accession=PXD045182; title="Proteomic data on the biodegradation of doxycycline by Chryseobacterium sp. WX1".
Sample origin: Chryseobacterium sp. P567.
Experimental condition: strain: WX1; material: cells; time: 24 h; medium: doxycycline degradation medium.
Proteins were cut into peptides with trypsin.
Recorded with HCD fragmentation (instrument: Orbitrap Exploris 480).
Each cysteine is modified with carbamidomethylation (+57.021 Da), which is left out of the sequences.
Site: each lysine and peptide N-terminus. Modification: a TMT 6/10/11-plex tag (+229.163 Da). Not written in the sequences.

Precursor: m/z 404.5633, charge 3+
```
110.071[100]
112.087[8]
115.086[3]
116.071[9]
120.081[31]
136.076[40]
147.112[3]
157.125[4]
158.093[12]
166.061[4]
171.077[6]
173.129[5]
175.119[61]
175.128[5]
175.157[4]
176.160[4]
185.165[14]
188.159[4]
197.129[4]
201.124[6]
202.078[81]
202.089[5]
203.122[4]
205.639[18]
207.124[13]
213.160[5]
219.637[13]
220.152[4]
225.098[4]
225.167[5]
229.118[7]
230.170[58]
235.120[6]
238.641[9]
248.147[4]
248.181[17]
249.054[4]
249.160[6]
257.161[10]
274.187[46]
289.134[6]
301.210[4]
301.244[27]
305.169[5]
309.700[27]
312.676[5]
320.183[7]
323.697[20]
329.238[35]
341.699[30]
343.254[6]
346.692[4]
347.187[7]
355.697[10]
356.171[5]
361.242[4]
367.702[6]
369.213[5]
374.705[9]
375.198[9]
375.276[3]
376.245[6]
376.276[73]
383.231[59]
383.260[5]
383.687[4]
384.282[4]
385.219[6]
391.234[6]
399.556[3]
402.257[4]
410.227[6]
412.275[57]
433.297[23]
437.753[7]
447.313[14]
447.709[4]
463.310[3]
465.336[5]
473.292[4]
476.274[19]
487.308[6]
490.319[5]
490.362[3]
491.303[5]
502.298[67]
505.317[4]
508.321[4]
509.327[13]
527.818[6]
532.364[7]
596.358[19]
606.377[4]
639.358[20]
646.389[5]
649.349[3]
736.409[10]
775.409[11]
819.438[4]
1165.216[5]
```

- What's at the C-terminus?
  R, that is, arginine.

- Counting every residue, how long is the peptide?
  8 residues.

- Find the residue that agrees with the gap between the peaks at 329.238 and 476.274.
  For a gap of 147.036, the match is methionine (M) with oxidation, with residue mass 147.035.

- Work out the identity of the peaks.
  y1 (175.12); y2 (274.19); y4 (502.30); y5 (639.36); y5 2+ (320.18); y6 (736.41); b1 (329.24); b2 (476.27); b4 2+ (355.70); y1-NH3 (158.09); y2-NH3 (257.16); y3-H2O (385.22); b2-CH4SO (412.28); b3-CH4SO (509.33); b4-CH4SO (646.39); b4-H2O 2+ (346.69); a1 (301.24); prec-CH4SO 3+ (383.23); imm H (110.07); imm R-NH3 (112.09); cleaved tag (230.17)

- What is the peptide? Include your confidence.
  VM[Oxidation]PHVEVR
Estimated confidence: secure, 99%

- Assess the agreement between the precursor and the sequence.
  Computed m/z 404.5638, giving -1.2 ppm error.

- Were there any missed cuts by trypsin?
  No missed cleavages.